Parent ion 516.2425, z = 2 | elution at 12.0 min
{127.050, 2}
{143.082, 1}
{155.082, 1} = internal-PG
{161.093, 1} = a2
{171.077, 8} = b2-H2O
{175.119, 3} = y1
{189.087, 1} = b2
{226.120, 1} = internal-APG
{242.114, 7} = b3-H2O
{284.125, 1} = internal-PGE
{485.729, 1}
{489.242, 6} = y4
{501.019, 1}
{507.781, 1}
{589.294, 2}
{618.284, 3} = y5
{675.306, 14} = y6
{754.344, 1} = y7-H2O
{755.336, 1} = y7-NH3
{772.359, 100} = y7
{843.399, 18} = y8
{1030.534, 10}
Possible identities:
1. TSAPGEGQER: almost certain
Mods: none | Molecular formula: C40H66N14O18 | Mass error: +2.4 ppm | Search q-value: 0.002 | Protein's organism: Homo sapiens | Neutral mass: 1030.470 Da

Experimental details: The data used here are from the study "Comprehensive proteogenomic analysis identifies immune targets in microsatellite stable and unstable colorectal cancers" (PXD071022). Sample origin: Homo sapiens. Recorded for this sample: material: primary tumor tissue (colon); clinical group: colorectal adenocarcinoma; extract: HLA class I peptides (W6/32 immunoprecipitation). Protease digestion: not performed. What were the spectra measured on? Orbitrap Ascend.